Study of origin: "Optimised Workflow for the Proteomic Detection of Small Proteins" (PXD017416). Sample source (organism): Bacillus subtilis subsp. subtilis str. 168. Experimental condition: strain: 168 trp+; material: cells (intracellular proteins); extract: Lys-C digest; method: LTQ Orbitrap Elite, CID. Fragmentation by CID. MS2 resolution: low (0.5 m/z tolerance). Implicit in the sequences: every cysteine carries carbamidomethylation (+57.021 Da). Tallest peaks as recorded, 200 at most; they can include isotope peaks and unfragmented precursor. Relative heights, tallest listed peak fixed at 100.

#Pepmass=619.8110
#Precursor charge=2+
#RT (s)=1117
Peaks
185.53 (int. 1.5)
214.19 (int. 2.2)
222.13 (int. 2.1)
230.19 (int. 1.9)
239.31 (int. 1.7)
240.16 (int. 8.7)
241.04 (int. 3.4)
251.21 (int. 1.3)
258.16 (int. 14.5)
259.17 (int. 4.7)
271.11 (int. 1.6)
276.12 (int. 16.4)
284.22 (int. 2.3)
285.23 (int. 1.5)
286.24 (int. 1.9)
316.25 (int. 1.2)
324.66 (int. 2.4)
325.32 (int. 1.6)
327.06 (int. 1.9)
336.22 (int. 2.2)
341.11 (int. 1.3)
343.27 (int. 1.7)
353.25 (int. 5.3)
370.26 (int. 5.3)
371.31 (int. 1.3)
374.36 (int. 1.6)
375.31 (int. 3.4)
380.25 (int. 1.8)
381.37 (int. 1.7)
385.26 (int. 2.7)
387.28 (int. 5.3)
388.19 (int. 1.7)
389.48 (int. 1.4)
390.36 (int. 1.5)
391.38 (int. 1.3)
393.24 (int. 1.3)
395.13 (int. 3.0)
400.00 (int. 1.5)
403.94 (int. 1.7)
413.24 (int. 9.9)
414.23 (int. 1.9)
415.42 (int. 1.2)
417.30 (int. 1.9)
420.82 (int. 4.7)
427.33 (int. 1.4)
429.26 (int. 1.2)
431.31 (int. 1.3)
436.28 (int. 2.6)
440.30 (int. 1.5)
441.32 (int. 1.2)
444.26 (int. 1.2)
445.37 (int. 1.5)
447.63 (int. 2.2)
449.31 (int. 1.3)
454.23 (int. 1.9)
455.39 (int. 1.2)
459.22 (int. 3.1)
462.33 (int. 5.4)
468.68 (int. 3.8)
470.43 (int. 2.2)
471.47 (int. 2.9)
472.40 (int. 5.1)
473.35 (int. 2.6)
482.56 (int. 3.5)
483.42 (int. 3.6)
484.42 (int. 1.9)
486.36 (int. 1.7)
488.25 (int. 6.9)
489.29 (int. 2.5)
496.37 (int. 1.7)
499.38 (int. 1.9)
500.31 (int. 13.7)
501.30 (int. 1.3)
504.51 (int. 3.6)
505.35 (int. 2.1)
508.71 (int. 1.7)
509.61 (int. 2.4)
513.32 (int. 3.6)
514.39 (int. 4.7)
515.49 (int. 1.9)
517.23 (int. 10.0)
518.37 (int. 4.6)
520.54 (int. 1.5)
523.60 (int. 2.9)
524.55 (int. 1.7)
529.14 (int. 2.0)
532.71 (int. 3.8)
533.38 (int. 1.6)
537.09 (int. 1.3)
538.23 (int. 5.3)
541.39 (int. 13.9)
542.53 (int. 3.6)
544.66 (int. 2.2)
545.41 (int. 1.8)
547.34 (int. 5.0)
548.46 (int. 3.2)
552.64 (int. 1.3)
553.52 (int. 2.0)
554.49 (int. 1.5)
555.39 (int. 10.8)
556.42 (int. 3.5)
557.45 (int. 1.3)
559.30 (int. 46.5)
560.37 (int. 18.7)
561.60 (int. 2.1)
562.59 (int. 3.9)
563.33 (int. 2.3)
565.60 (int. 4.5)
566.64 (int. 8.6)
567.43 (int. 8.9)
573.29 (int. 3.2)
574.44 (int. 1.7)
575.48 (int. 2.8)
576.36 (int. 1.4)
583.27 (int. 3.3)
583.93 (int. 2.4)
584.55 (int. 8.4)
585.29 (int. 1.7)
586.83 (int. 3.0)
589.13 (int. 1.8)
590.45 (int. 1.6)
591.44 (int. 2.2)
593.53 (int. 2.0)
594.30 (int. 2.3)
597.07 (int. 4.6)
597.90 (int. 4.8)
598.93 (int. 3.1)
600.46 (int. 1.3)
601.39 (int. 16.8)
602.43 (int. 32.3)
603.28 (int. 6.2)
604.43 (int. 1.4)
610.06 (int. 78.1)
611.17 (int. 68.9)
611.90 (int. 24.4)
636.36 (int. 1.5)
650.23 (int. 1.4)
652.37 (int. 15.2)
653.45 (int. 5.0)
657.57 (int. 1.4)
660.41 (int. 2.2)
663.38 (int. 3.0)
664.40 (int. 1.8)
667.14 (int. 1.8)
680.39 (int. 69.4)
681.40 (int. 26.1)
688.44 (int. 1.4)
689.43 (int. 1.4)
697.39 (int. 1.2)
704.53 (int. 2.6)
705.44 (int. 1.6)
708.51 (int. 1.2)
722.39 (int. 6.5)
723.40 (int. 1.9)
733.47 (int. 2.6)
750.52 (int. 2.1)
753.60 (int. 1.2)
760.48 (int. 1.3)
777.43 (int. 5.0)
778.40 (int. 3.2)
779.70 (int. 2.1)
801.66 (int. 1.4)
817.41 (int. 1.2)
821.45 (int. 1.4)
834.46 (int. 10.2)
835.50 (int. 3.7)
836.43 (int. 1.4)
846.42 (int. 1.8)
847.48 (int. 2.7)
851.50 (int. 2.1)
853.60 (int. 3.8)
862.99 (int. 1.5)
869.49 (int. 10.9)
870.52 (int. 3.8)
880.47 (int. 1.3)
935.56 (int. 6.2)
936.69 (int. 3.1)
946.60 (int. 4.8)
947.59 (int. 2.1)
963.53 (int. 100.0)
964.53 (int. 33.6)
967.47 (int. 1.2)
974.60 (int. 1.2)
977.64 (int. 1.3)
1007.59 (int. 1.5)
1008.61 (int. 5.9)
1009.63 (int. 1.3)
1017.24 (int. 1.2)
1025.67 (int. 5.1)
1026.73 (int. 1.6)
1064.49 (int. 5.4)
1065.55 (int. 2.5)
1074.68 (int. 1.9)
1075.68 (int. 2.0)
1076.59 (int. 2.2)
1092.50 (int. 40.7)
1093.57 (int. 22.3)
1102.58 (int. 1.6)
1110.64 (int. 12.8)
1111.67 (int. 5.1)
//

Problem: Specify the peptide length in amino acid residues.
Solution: 10 residues in total.

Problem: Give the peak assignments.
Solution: 214.19 b2 | 258.16 y2-H2O | 276.12 y2 | 353.25 b3-NH3 | 370.26 b3 | 371.31 b3 13C | 462.33 y4 | 500.31 b4-NH3 | 501.30 b4-NH3 13C | 517.23 b4 | 518.37 b4 13C | 559.30 y5 | 560.37 y5 13C | 652.37 a5 | 663.38 b5-NH3 | 680.39 b5 | 681.40 b5 13C | 722.39 y6 | 723.40 y6 13C | 777.43 b6 | 778.40 b6 13C | 834.46 b7 | 835.50 b7 13C | 851.50 y7-H2O | 869.49 y7 | 870.52 y7 13C | 963.53 b8 | 964.53 b8 13C | 1092.50 b9 | 1093.57 b9 13C

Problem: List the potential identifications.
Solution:
  NVRFYPGEEK, probability 99%

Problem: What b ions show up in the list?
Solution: b2, b3, b4, b5, b6, b7, b8 and b9.

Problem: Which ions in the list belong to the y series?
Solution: y2, y4, y5, y6 and y7.

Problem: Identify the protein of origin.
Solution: Phosphoglycerate kinase (pgk, P40924), residues 116 to 125.